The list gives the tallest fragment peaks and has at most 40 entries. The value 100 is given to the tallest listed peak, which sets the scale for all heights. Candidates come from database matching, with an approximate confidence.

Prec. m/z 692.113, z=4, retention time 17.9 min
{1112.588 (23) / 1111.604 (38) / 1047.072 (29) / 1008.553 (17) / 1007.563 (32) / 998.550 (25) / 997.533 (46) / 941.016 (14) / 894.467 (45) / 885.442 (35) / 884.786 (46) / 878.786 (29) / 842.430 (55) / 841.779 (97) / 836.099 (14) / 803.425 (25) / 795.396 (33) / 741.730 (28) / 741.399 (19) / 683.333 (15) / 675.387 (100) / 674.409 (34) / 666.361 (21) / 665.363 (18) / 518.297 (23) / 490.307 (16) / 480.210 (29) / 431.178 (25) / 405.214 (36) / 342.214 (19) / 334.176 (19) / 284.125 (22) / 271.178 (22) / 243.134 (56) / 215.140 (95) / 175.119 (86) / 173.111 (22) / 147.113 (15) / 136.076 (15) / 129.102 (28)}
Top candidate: IEDSVEVNGETKKETVLVEYNNKK
Assignment confidence: 0.90
Chemical formula: C119H197N31O44; Intensity explained: 52%; Protein match: Phosphoribosylformylglycinamidine cyclo-ligase (purM, Q6LXU3); Location: 322-345; Protein's organism: Methanococcus maripaludis; Observed mass: 2764.423 Da; Order not shown by the fragments: S4-V5, N8-V16, Y20-K23
Peak labels: 841.779 = y22^3 | 215.140 = a2 | 243.134 = b2 | 997.533 = y17^2 | 884.786 = y23^3 | 894.467 = y7 | 1111.604 = y19^2 | 795.396 = y6 | 1007.563 = y8 | 1047.072 = y18^2 | 741.730 = y19^3 isotope | 129.102 = y1-H2O | 431.178 = internal EDSV | 803.425 = y21^3 | 666.361 = y5 | 741.399 = y19^3 | 665.363 = y17^3 | 136.076 = imm Y | 147.113 = y1

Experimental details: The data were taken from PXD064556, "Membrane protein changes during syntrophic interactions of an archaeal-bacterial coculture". Species listed for the study: Nitratidesulfovibrio vulgaris str. Hildenborough and Methanococcus maripaludis S2. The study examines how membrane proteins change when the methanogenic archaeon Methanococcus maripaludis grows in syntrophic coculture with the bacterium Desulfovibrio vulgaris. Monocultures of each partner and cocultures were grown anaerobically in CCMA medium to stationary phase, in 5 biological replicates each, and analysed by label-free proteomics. Sample conditions: treatment: monoculture; material: whole cells; medium: CCMA medium, anaerobic, 37 °C; time: stationary phase. Proteins were cut into peptides with trypsin. Tandem mass spectra were obtained on Orbitrap Exploris 480 by means of HCD fragmentation.